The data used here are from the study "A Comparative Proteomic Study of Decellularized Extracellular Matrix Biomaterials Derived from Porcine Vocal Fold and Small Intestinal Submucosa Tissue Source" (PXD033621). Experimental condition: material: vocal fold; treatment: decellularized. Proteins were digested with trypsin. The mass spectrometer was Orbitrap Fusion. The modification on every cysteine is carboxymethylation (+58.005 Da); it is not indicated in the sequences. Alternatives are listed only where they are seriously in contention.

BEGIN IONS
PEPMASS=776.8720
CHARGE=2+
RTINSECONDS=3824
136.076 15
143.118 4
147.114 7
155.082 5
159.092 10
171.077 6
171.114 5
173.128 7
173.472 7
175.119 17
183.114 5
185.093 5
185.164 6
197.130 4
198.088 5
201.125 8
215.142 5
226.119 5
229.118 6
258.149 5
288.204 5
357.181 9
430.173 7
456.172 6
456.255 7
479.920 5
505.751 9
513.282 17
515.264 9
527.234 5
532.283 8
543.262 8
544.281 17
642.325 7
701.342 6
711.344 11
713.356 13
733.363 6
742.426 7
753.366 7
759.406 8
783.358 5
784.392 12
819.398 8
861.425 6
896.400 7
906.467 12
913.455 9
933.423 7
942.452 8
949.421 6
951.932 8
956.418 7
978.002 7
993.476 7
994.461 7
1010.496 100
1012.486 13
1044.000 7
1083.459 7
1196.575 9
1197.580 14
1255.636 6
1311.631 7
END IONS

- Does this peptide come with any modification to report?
  No, nothing to report.

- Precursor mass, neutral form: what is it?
  The calculation (m/z − 1.00728) × 2 returns 1551.729 Da.

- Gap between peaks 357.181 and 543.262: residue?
  Subtraction gives 186.081, which matches the residue mass of tryptophan (W) (186.079).

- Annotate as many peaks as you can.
  y1 +R = 175.119 | y4 +PPS = 456.255 | y5 +G = 513.282 | y6 +E = 642.325 | y7 +A = 713.356 | y8 +A = 784.392 | y9 +E = 913.455 | y10 +P = 1010.496 | y10 2+ = 505.751 | y11 +W = 1196.575 | b4 = 357.181 | b5 +W = 543.262 | y9-NH3 = 896.400 | y10-NH3 = 993.476 | a5 = 515.264 | int(GL-CO) = 143.118 | int(GP) = 155.082 | int(GL) = 171.114 | int(PS) = 185.093 | int(LD-CO) = 201.125 | int(LD) = 229.118 | imm(W) = 159.092 | y11 isotope = 1197.580

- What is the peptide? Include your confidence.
  #1 AGLDWPEAAEGPPSR	0.99

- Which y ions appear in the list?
  y1, y4, y5, y6, y7, y8, y9, y10 and y11.